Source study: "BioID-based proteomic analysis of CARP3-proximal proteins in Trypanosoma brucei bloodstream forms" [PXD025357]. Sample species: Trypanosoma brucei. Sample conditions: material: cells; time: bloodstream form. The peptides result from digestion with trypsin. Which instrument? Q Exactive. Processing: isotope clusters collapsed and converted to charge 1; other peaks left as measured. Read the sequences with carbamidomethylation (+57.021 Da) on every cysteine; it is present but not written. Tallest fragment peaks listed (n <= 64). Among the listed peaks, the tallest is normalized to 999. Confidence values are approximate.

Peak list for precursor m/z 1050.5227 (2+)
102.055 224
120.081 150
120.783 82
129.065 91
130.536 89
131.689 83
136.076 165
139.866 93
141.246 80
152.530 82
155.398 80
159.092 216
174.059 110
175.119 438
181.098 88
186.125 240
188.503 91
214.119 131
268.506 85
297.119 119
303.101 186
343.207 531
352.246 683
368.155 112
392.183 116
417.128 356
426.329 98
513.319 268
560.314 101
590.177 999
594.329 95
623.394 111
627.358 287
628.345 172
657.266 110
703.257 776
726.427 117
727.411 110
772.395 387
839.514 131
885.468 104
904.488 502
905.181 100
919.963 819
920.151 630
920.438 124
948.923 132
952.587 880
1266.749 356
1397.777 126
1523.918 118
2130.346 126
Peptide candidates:
1. [Acetyl]-MEDDGLMSNIIIVNGLPAR | confident
Formula: C89H150N24O30S2
Calculated mass: 2099.0391 Da
Bonds covered: 12 of 18
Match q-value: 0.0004
From protein: Translation initiation factor, putative (Tb05.26K5.1010, Q57ZT3)
Residues: 1-19
Taxon: Trypanosoma brucei
Fragment ions: 102.055 immonium E; 174.059 b1; 175.119 y1; 186.125 int(VN-28); 214.119 int(VN); 303.101 b2; 343.207 y3; 417.128 int(EDDG); 513.319 y5; 590.177 b5; 627.358 y6; 703.257 b6; 726.427 y7; 839.514 y8; 952.587 y9; 1266.749 y12; 1397.777 y13